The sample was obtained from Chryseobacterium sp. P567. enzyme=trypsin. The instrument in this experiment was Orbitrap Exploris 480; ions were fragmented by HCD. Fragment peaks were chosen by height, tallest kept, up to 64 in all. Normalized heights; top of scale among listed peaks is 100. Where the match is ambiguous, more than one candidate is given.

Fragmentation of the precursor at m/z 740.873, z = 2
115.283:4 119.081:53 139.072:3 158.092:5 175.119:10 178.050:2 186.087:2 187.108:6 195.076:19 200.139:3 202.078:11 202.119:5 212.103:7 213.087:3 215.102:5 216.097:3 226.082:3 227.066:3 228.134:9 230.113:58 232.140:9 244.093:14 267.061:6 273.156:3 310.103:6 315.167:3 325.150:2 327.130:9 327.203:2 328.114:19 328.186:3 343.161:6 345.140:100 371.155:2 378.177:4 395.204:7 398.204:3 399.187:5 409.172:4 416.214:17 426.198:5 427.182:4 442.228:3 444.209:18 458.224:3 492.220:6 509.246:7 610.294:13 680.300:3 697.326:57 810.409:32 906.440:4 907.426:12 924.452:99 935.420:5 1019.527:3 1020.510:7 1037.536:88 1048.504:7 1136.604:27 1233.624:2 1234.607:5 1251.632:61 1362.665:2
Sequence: TQDVINISTNYGR
Confidence in the match: 50%
Could also be: TQDVINLSTNYGR (50%)
The sequence fits with Ile and with Leu.
Annotation (first sequence):
158.09: y1-NH3
175.12: y1
187.11: internal-DV-CO
200.14: internal-IN-CO
202.12: a2
212.10: b2-H2O
213.09: b2-NH3
215.10: internal-DV
216.10: internal-TN
228.13: internal-IN
230.11: b2
232.14: y2
244.09: internal-QD
315.17: internal-NIS
327.13: b3-H2O
327.20: internal-VIN
328.11: b3-NH3
328.19: internal-DVI
343.16: internal-QDV
345.14: b3
378.18: y3-NH3
395.20: y3
416.21: a4
426.20: b4-H2O
427.18: b4-NH3
442.23: internal-DVIN
444.21: b4
492.22: y4-NH3
509.25: y4
610.29: y5
680.30: y6-NH3
697.33: y6
810.41: y7
906.44: y8-H2O
907.43: y8-NH3
924.45: y8
1019.53: y9-H2O
1020.51: y9-NH3
1037.54: y9
1136.60: y10
1233.62: y11-H2O
1234.61: y11-NH3
1251.63: y11
1362.67: y12-NH3